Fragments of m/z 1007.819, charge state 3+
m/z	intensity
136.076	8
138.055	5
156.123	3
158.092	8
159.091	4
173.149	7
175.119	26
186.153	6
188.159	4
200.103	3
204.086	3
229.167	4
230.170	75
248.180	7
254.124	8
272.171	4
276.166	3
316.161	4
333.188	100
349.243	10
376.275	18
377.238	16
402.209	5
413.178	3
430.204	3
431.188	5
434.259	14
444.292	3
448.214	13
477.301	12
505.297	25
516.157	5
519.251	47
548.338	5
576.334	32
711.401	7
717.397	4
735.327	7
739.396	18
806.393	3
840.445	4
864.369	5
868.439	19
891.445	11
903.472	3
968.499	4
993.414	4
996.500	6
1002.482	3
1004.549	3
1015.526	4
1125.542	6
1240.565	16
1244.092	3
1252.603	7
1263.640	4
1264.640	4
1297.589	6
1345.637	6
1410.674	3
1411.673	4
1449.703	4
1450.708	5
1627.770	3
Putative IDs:
1. (tmt)-FGAAYEQEDGINFK(tmt)EETDADGTR (99%)
Modified residues: a TMT 6/10/11-plex tag on the N-terminus and a TMT 6/10/11-plex tag on K14
Chemical formula: C125[13C]8H199N31[15N]2O47
Calculated monoisotopic mass: 3020.4405 Da
Share of listed intensity explained: 80%
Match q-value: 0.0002
Protein match: Cuticular protein 100A (Cpr100A, Q9VA32)
Location: 41-63
Measured neutral mass: 3020.435 Da
Fragment ions: y3+ at 333.19, intact tag at 230.17, y5+ at 519.25, b4+ at 576.33, y1+ at 175.12, b3+ at 505.30, b6+ at 868.44, b5+ at 739.40, b9+ at 1240.57, b1+ at 377.24, b2+ at 434.26, y4+ at 448.21, a3+ at 477.30, y14++ at 891.45, a1+ at 349.24, y1-NH3+ at 158.09, immonium Y at 136.08, a5+ at 711.40, y7+ at 735.33, b7+ at 996.50, b10+ at 1297.59, b8+ at 1125.54, y4-NH3+ at 431.19, y8+ at 864.37, a4+ at 548.34, y3-NH3+ at 316.16, y9+ at 993.41, int K(tmt)EET at 717.40, a6+ at 840.45, b11+ M+1 at 1411.67, a7+ at 968.50, int GAA at 200.10, y4-H2O+ at 430.20, y2+ at 276.17, b11+ at 1410.67, y12++ at 806.39

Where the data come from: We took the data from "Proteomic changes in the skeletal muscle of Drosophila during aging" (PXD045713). Material from Drosophila melanogaster was analysed. Experimental condition: run type: fraction series; strain: w1118; material: thorax (skeletal muscle), male; mixed conditions: age 1 week and 8 weeks; fraction: 8. The proteins were cleaved with trypsin. The instrument was Orbitrap Fusion, and the fragmentation method was HCD.